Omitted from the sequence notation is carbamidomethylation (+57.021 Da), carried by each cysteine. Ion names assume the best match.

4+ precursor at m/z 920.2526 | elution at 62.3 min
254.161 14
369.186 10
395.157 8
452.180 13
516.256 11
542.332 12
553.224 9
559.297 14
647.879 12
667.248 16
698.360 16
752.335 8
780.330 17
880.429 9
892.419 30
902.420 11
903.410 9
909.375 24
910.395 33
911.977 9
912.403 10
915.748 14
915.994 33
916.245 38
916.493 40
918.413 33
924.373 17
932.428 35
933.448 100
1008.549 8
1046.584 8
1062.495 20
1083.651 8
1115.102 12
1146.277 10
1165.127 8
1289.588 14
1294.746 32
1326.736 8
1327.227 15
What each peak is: y9 (1083.651), y9++ (542.332), y11 +PN (1294.746), y11++ (647.879), y20++ (1115.102), y24++ (1326.736), y27+++ +NEK (1008.549), y31+++ (1146.277), prec-H2O++++ (915.748), prec-NH3++++ (915.994), prec-NH3++++ M+1 (916.245), prec-NH3++++ M+2 (916.493), y24++ M+1 (1327.227)
Best match: QLATQINEKPQVVGEYESGKAIPNPQLISKLER
P(correct): 60%
Runners-up: anything else 40%

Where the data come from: Organism: Ectocarpus siliculosus. enzyme=trypsin. Spectra were acquired by HCD fragmentation; the instrument was Q Exactive HF-X.